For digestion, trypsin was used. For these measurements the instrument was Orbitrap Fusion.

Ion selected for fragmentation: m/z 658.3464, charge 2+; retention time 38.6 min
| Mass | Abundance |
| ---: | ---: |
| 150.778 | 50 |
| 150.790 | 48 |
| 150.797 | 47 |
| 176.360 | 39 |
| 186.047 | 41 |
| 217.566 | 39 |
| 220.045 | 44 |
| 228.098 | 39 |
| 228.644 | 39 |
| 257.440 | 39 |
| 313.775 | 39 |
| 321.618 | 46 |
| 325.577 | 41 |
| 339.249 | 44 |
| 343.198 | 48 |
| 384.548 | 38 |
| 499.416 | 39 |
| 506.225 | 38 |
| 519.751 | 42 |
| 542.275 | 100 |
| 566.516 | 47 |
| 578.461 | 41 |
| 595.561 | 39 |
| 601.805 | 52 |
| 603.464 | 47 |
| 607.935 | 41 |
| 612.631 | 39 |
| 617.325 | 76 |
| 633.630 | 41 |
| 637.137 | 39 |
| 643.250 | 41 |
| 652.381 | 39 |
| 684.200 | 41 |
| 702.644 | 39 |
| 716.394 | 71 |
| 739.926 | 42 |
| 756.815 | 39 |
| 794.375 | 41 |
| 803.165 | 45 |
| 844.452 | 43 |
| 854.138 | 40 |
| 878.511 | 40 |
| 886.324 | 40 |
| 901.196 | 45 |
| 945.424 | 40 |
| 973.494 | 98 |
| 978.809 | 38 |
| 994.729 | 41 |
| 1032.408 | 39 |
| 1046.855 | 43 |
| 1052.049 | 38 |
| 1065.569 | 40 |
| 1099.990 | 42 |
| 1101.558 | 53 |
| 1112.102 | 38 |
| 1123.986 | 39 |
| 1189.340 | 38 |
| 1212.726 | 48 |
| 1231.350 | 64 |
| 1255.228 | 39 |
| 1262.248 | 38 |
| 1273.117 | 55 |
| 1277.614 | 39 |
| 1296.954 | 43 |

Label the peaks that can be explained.
617.33 y6, 716.39 y7 +V, 844.45 y8 +Q, 973.49 y9 +E, 1101.56 y10 +Q, 601.81 y11^2+ +T, 343.20 b3 +ITQ, 542.28 y10-18^2+

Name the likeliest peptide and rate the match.
1. ITQEQVDAANVK [99%]